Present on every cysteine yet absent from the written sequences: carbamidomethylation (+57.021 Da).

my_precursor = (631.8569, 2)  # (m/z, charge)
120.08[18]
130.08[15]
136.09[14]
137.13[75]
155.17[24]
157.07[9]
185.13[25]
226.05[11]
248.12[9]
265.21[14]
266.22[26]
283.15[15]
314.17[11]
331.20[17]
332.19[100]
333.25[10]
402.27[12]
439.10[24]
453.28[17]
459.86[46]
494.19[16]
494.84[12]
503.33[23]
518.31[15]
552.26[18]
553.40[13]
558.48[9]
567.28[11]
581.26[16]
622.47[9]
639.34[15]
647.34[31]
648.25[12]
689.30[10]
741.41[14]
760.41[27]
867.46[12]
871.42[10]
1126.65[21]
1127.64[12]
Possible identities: no reliable match
Neutral mass: 1261.699 Da

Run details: The sample analysed here came from Homo sapiens. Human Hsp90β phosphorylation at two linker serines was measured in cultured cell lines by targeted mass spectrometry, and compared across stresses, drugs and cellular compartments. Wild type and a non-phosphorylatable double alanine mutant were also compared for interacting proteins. The peptides were measured on Orbitrap Fusion. Fragments were measured at unit resolution, so match them within 0.5 m/z.